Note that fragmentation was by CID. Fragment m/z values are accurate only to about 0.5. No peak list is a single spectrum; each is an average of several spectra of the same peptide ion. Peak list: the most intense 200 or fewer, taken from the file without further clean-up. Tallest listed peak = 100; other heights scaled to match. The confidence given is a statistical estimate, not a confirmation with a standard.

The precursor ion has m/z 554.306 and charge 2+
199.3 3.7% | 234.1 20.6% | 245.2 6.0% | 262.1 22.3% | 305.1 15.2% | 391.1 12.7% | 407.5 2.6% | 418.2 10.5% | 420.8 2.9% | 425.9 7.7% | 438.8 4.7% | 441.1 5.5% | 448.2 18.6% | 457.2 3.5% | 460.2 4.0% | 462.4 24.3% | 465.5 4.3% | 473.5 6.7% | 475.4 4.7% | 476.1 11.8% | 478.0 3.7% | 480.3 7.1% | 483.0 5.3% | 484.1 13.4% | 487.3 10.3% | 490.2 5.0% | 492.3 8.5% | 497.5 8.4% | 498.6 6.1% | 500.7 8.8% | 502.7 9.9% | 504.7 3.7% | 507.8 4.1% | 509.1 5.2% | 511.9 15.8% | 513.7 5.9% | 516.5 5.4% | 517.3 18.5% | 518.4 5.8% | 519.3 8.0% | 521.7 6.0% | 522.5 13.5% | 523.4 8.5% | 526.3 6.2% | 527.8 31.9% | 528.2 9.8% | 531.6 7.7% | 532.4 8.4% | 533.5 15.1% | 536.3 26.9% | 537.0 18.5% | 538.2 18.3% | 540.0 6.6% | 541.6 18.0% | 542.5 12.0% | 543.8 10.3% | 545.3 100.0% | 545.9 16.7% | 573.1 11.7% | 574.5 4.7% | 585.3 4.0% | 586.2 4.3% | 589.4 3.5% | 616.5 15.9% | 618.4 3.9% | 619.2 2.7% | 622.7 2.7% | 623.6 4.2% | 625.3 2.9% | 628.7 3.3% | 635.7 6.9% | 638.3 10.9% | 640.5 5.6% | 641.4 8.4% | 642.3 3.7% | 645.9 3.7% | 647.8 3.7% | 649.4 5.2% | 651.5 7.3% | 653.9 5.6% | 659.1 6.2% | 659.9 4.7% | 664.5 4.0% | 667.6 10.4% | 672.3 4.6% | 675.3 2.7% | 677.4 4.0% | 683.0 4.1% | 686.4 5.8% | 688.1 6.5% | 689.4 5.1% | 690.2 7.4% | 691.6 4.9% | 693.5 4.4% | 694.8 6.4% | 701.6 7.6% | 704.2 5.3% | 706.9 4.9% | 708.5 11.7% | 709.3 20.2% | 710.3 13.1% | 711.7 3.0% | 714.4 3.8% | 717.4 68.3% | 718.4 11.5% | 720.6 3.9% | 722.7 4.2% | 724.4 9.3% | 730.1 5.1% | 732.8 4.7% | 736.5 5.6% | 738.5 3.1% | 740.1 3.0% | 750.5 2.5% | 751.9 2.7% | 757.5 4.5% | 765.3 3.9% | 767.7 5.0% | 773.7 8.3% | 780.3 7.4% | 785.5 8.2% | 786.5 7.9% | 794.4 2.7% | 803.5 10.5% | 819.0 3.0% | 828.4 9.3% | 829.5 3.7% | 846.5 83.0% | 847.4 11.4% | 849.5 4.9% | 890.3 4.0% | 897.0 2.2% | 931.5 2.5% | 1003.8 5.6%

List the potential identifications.
1) NFETVVLSAK (99%)

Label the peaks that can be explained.
- a2, 234.1
- b2, 262.1
- y3, 305.1
- b3, 391.1
- y4, 418.2
- b4, 492.3
- y9++, 497.5
- y5, 517.3
- y5 M+1, 518.4
- parent-H2O++, 545.3
- y6, 616.5
- b6-H2O, 672.3
- y7, 717.4
- y7 M+1, 718.4
- b7, 803.5
- y8, 846.5
- y8 M+1, 847.4

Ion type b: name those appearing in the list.
b2, b3, b4 and b7.